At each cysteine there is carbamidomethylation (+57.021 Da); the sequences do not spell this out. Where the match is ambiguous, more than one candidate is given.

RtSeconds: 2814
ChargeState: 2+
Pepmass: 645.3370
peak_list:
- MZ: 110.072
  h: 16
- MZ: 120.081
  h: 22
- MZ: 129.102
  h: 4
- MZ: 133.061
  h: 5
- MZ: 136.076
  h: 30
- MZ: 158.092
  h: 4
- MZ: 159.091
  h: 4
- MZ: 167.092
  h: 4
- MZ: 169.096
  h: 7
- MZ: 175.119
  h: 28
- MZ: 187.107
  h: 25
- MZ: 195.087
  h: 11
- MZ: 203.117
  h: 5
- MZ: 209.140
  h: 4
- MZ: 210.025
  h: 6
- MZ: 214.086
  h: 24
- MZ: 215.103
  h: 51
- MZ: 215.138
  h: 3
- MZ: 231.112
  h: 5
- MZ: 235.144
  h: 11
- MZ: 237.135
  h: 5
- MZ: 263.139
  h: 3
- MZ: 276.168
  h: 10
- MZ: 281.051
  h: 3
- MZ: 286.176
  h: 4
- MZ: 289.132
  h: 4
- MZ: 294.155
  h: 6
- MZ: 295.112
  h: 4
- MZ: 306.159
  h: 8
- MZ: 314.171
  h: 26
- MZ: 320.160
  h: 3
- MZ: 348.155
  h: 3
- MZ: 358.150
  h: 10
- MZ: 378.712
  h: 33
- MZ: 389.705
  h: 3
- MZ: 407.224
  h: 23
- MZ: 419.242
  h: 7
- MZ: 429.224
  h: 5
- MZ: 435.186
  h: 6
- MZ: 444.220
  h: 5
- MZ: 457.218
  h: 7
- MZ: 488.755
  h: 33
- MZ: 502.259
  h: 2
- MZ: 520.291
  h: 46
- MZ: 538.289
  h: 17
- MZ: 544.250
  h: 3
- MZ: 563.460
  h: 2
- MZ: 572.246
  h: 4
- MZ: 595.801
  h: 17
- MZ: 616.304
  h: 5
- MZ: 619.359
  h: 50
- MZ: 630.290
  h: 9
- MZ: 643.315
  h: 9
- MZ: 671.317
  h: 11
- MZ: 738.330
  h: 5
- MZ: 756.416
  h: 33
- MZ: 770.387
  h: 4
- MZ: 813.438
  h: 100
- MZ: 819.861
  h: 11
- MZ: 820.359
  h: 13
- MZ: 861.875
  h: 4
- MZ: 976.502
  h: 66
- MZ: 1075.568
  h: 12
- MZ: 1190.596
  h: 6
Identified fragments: y1 = 175.119 | y2 = 306.159 | y3 = 419.242 | y4 = 520.291 | y5 = 619.359 | y6 = 756.416 | y6++ = 378.712 | y7 = 813.438 | y7++ = 407.224 | y8 = 976.502 | y8++ = 488.755 | y9 = 1075.568 | y9++ = 538.289 | y10 = 1190.596 | y10++ = 595.801 | b2 = 215.103 | b3 = 314.171 | b6 = 671.317 | b7 = 770.387 | y1-NH3 = 158.092 | y2-NH3 = 289.132 | a2 = 187.107 | a3 = 286.176 | a6 = 643.315 | int(GH-CO) = 167.092 | int(GH) = 195.087 | int(HV-CO) = 209.140 | int(TL) = 215.138 | int(VY-CO) = 235.144 | int(HV) = 237.135 | int(VY) = 263.139 | int(GHV) = 294.155 | int(VYG) = 320.160 | int(YGH) = 358.150 | int(DVYG) = 435.186 | int(VYGH) = 457.218 | imm H = 110.072 | imm Y = 136.076
Suggested sequence: VDVYGHVTLMR
Estimated probability: 0.99
Modified residues: none | Calculated monoisotopic mass: 1288.6598 Da | Precursor mass error: -0.3 ppm | Matched intensity: 81% | Bonds covered: 10 of 10 | Neutral mass: 1288.659 Da | Peptide ends: one end was not made by the enzyme

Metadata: Organisms in this study: Mus musculus and Rattus norvegicus. Peptides were generated by digestion with trypsin.